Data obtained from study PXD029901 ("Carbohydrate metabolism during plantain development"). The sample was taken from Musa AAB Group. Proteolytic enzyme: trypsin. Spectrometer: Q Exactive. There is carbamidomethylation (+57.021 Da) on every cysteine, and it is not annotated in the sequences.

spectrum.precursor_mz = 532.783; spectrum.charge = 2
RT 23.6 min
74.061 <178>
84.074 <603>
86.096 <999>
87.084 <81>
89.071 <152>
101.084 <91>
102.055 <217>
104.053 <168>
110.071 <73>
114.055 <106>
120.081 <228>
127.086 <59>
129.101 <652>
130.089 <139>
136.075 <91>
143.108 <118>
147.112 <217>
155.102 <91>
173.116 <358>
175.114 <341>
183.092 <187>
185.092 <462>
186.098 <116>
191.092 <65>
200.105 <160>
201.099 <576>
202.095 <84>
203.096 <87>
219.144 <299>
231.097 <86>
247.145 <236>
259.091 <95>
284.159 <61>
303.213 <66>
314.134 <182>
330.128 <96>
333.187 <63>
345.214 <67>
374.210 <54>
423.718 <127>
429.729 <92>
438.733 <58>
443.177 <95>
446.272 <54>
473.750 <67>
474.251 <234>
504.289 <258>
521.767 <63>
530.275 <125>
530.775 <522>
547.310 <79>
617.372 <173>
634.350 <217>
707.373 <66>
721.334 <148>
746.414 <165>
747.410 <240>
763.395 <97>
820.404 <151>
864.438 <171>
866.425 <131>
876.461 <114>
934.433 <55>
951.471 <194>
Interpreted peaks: 74.061: imm(T), 86.096: imm(L/I), 102.055: imm(E), 284.159: b3-H2O+, 333.187: y3+, 423.718: y8-H2O++, 446.272: y4+, 634.350: y6+, 763.395: y7+, 864.438: y8+, 951.471: y9+
Candidate peptides:
1) ISTESTLASR | confident, 99%
Elemental formula: C43H77N13O18 | Monoisotopic mass: 1063.5510 Da | Intensity explained: 20% | Bond coverage: 6 of 9 | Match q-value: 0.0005 | Stretches of unproven order: S5-T6, A8-R10